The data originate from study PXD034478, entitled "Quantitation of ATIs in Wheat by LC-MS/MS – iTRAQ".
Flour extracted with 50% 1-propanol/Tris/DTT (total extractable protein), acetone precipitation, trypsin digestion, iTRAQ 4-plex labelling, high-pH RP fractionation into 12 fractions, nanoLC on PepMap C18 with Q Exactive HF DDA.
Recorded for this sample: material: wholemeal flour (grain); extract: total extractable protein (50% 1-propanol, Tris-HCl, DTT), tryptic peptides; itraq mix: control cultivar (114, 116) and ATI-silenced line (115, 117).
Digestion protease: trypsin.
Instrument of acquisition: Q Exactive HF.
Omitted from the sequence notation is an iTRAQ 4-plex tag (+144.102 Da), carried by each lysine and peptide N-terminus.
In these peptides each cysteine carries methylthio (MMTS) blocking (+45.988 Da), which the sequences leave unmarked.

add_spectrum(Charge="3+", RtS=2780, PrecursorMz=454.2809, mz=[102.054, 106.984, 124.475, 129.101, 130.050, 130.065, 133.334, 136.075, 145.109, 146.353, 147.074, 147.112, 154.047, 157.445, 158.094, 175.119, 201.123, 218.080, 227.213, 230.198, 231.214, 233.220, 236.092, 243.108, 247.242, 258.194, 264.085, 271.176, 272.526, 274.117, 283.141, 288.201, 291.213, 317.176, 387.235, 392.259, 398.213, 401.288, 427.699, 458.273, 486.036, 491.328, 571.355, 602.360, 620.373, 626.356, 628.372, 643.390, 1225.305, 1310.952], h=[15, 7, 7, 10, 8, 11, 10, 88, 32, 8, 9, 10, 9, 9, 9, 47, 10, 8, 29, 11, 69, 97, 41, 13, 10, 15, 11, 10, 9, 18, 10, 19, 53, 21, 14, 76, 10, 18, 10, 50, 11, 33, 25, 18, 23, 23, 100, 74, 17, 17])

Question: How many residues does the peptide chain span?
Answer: Length: 10 residues.

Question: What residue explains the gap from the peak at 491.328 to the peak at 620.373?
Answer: The observed gap, 129.045, agrees with the residue mass of glutamate (E), 129.043.

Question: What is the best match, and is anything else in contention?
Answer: IEALGLEVTK 99%

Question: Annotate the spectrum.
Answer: 102.054 immonium E; 145.109 whole tag; 230.198 a1; 258.194 b1; 291.213 y1; 387.235 b2; 392.259 y2; 458.273 b3; 491.328 y3; 571.355 b4; 602.360 y4-H2O; 620.373 y4; 628.372 b5